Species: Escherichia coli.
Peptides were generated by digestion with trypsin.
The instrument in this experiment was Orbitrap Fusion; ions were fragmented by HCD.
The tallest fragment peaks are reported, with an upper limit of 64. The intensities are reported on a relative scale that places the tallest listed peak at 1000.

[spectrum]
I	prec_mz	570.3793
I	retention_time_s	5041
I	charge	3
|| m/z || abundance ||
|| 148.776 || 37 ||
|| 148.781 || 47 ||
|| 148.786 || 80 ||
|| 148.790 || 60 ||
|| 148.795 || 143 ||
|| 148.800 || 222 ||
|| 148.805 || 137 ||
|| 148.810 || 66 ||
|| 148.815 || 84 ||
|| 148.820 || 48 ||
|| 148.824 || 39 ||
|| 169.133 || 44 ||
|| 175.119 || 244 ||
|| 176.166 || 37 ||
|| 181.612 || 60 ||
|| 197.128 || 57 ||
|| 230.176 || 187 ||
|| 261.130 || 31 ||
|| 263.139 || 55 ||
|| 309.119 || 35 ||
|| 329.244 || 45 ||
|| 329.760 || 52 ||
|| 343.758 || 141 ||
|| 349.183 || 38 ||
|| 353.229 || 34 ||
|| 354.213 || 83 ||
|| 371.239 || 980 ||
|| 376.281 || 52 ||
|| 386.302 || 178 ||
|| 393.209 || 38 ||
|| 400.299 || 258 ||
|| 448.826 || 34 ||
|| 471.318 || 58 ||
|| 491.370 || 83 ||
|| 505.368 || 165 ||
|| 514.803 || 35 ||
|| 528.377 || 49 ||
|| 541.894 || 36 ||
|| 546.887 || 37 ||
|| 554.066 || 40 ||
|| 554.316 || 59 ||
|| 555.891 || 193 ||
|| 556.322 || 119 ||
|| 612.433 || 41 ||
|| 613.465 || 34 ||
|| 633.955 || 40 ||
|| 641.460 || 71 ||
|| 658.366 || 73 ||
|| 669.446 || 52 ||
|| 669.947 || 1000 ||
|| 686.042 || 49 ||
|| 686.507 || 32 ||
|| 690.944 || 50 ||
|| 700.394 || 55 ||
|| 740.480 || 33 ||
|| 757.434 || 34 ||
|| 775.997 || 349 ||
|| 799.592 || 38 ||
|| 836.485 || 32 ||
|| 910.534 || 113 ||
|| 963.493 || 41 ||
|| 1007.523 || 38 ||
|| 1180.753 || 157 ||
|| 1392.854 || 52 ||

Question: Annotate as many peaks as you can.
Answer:
- 175.12: y1+
- 329.24: b1+
- 343.76: b2++
- 354.21: y3-NH3+
- 371.24: y3+
- 400.30: b3++
- 448.83: b4++
- 505.37: b5++
- 546.89: b6-H2O++
- 555.89: b6++
- 612.43: b7++
- 669.95: b8++
- 686.51: b2+
- 690.94: y10++
- 700.39: y6+
- 799.59: b3+
- 910.53: y8+

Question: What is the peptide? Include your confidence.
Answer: [TMT6plex]-VK[TMT6plex]LPLTLDPVR
P(correct): 99%
Other contenders: none

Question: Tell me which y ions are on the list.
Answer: y1, y3, y6, y8 and y10.

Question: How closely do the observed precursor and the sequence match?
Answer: The computed m/z is 570.3745; the error is therefore +8.4 ppm.

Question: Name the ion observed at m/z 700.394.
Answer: Peak at m/z 700.394, assigned y6+: the last 6 residues (TLDPVR), charge 1+.

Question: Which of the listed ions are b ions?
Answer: b1, b2, b3, b4, b5, b6, b7 and b8.